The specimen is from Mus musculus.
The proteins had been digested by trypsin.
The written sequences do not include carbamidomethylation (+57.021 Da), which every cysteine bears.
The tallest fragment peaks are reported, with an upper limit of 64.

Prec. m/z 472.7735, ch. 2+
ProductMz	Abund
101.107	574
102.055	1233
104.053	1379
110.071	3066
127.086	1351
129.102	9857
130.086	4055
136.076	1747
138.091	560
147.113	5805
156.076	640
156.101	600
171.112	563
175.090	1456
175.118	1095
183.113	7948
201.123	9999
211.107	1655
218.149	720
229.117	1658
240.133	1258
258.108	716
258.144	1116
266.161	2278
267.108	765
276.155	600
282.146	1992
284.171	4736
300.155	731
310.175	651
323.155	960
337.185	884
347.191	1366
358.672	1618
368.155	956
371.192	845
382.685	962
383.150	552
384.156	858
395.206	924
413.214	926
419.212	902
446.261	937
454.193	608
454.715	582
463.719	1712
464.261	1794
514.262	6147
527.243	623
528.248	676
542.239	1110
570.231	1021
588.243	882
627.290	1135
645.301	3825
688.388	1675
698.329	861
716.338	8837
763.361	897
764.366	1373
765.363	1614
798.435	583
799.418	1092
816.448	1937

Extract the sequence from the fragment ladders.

The 2+ precursor ion, m/z 472.7735, has neutral mass 943.532 Da.

y-ion ladder, read starting at the C-terminus, from H2O plus a proton (19.018):
y1 147.113: +128.095 = K
y2 276.155: +129.042 = E
y3 347.191: +71.036 = A
y4 446.261: +99.070 = V
y6 688.388: +242.127 = possibly E + L/I, or K + N (order not shown)
y7 816.448: +128.060 = Q
Intact peptide (MH+) less the final y ion: 128.09 = K

The steps fix KQ{242.127}VAEK, where a mass stands for residues that they leave open.

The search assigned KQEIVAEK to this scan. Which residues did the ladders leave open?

Gap 242.127 -> EI (242.127)
The peptide's calculated mass is 943.534 Da.

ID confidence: very high
Matched peaks: {"101.107": "a1", "102.055": "imm. E", "129.102": "y1-H2O", "130.086": "y1-NH3", "147.113": "y1", "240.133": "b2-NH3", "258.144": "y2-H2O", "276.155": "y2", "347.191": "y3", "446.261": "y4", "464.261": "precursor-NH3++", "688.388": "y6", "798.435": "b7", "799.418": "y7-NH3", "816.448": "y7"}
Likely co-fragmented peptide: EVAMTEHK [z=2] - b2 229.117, y2 284.171, b3 300.155, y3 413.214, y4 514.262, y5 645.301, y6 716.338